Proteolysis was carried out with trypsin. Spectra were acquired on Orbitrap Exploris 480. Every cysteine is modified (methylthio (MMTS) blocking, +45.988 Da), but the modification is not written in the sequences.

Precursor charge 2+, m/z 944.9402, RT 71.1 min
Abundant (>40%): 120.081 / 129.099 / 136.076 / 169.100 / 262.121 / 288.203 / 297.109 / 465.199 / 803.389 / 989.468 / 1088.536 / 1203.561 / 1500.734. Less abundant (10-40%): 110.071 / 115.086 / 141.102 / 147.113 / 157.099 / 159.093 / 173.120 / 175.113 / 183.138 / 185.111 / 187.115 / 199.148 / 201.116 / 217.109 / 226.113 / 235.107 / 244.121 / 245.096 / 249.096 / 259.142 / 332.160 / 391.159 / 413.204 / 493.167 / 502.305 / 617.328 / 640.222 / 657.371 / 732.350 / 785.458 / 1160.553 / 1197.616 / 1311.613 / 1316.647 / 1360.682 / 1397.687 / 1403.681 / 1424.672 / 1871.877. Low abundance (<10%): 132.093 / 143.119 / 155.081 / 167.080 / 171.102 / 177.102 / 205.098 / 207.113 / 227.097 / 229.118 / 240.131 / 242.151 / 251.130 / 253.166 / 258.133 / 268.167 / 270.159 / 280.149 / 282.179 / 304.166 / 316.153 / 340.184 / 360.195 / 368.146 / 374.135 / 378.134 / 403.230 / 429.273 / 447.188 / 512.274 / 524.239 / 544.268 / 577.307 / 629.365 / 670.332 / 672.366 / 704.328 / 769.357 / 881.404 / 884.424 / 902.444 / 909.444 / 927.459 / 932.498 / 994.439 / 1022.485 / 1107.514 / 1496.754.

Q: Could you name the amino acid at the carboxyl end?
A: That is aspartate (D).

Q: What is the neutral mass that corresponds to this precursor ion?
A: 1887.866 Da; that is (m/z − 1.00728) times 2.

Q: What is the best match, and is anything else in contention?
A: TM(ox)EDFKPELFGLPAYD
Estimated confidence: confident, 99%

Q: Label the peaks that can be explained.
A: Imm-F at 120.081, Imm-Y at 136.076, y2 at 297.109, y3 at 368.146, b3 at 378.134, y4-H2O at 447.188, y4 at 465.199, b4 at 493.167, b5 at 640.222, b12-NH3^2+ at 704.328, b9 at 1107.514, b11 at 1311.613, b12-CH4SO at 1360.682, b12 at 1424.672

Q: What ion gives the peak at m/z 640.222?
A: What appears at m/z 640.222 is b5, namely the first 5 residues (TMEDF), charge 1+.

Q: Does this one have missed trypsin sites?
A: Zero missed sites.

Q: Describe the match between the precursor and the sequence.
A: Calculation gives m/z 944.9373, hence an error of +3.1 ppm.

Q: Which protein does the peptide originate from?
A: Pseudouridine-5'-phosphatase (PUDP, A0AAD8LMZ8, Acipenser oxyrinchus), residues 216 to 231.